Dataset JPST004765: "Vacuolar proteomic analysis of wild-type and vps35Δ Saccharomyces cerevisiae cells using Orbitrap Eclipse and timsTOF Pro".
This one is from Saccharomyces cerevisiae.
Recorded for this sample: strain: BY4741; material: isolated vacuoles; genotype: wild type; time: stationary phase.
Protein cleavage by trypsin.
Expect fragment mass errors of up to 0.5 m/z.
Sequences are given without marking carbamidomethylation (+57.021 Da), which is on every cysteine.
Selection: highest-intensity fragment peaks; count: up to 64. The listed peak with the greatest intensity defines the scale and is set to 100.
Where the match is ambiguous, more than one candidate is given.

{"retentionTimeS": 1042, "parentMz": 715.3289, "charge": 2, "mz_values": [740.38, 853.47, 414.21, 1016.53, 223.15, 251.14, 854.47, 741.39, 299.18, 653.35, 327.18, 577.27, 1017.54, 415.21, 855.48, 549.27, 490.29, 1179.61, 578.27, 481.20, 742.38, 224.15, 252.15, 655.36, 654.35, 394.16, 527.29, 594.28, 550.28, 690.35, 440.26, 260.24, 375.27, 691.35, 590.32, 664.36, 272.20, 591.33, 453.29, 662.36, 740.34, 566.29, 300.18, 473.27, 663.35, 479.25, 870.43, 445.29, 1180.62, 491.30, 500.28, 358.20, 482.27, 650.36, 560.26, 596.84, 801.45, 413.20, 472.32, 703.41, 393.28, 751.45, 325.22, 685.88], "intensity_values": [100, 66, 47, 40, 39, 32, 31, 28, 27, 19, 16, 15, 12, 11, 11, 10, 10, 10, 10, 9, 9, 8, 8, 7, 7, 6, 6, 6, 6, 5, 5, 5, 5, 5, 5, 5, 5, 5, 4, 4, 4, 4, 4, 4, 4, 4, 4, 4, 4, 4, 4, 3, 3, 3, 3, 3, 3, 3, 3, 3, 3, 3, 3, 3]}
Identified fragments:
  260.24 y2 +LK
  375.27 y3 +D
  490.29 y4 +D
  653.35 y5 +Y
  327.18 y5²⁺
  740.38 y6 +S
  853.47 y7 +I
  1016.53 y8 +Y
  1179.61 y9 +Y
  590.32 y9²⁺
  251.14 b2 +SY
  414.21 b3 +Y
  577.27 b4 +Y
  690.35 b5 +I
  358.20 y3-NH3
  472.32 y4-H2O
  473.27 y4-NH3
  223.15 a2
  549.27 a4
  662.36 a5
  415.21 b3 isotope
  491.30 y4 isotope
  654.35 y5 isotope
  741.39 y6 isotope
  854.47 y7 isotope
  1017.54 y8 isotope
  1180.62 y9 isotope
Sequences that fit:
- SYYYISYDDLK 99%
Molecular formula: C68H92N12O22
Intensity explained: 72%
Neutral mass: 1428.643 Da
Cleavage: one end was not made by the enzyme